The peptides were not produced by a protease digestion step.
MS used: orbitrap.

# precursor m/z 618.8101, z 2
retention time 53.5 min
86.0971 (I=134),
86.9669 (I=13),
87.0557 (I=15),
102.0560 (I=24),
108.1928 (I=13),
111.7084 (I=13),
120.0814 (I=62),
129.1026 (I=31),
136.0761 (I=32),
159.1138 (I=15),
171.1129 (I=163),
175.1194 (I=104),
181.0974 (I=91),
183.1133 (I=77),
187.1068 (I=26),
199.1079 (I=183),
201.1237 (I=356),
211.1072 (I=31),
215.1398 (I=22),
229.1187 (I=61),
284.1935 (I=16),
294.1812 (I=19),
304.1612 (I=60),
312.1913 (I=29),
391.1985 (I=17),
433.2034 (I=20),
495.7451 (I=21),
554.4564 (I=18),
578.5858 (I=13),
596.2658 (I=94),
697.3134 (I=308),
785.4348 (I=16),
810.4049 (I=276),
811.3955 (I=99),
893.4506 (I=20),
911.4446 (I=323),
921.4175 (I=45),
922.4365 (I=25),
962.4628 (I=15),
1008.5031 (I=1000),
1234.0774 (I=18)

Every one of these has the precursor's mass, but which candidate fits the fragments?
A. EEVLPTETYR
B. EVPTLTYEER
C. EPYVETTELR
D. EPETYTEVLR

B, peptide EVPTLTYEER.

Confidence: 99%
Peak assignments:
- y1, 175.1194
- y2, 304.1612
- y3, 433.2034
- y4, 596.2658
- y5, 697.3134
- y6, 810.4049
- y7, 911.4446
- y8, 1008.5031
- b2, 229.1187
- y8-H2O++, 495.7451
- b2-H2O, 211.1072
- a1, 102.0560
- a2, 201.1237
- PT-CO internal, 171.1129
- PT-H2O internal, 181.0974
- PT internal, 199.1079
- TL internal, 215.1398
- PTL-H2O internal, 294.1812
- PTL internal, 312.1913
- immonium L/I, 86.0971
- immonium Y, 136.0761